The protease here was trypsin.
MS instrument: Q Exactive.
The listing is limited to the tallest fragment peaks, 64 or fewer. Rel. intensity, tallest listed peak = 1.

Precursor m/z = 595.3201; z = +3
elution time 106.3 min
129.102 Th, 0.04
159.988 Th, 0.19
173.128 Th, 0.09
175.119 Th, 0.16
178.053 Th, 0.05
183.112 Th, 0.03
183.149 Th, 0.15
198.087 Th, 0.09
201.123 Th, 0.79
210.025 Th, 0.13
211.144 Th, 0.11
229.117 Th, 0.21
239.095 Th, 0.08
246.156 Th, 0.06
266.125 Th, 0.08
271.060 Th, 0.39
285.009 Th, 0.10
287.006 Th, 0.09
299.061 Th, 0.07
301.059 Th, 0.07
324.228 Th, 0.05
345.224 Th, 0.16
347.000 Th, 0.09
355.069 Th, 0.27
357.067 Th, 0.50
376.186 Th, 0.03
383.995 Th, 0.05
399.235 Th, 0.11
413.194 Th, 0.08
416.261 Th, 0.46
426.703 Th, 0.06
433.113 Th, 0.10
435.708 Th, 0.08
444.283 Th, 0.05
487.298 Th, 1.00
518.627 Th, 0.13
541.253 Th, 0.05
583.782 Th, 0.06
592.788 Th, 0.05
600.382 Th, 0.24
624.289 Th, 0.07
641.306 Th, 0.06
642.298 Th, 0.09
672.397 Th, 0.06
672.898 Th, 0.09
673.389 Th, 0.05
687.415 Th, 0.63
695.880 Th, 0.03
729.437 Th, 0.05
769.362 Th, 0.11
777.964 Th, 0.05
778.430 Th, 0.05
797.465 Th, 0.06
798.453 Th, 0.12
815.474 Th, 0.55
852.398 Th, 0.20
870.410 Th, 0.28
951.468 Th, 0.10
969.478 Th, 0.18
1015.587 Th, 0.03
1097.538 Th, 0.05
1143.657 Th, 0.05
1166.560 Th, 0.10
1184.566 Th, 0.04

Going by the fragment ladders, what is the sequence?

Neutral precursor mass: 1782.938 Da, from m/z 595.3201 at charge 3+.

y ions: C-terminus first, starting mass water plus a proton (19.018):
y1 175.119: +156.101 = R
y2 246.156: +71.037 = A
y3 345.224: +99.068 = V
y4 416.261: +71.037 = A
y5 487.298: +71.037 = A
y6 600.382: +113.084 = L/I
y7 687.415: +87.033 = S
y8 815.474: +128.059 = Q
y10 1015.587: +200.113 = a gap that could be L/I + S, or T + V
y11 1143.657: +128.070 = Q
Final y -> MH+: 640.29 = residues left unassigned

The b series goes from the N-terminus, and its starting value is a proton (1.007):
b2 229.117: +228.110 = a gap that could be D + L/I, or E + V, or M + P
b3 376.186: +147.069 = F
b5 641.306: +265.120 = a gap that could be H + Q
b6 769.362: +128.056 = Q
b7 870.410: +101.048 = T
b8 969.478: +99.068 = V
b9 1097.538: +128.060 = Q
b10 1184.566: +87.028 = S

The steps fix [gap 228.110]F[gap 265.120]QTVQSLAAVAR, where a mass stands for residues that they leave open. Any L could be I.

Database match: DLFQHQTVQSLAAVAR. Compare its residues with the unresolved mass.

- DL: calculated 228.111, observed 228.110
- QH: calculated 265.117, observed 265.120
Peptide mass: 1782.938 Da (calculated).

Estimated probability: 0.99
Fragment matches: y5 487.298 | a2 201.123 | y7 687.415 | y8 815.474 | y4 416.261 | b7 870.410 | y6 600.382 | b2 229.117 | b7-H2O 852.398 | b8 969.478 | y3 345.224 | y1 175.119 | y8-NH3 798.453 | y4-NH3 399.235 | b6 769.362 | b8-H2O 951.468 | b10-H2O 1166.560 | b7²⁺ 435.708 | int FQH 413.194 | int QH 266.125 | b10-H2O²⁺ 583.782 | y2 246.156 | b7-H2O²⁺ 426.703 | y8-H2O 797.465 | b5 641.306 | b9 1097.538 | b10²⁺ 592.788 | y11 1143.657 | int FQHQ 541.253 | b10 1184.566 | b3 376.186 | y13-H2O²⁺ 695.880 | y10 1015.587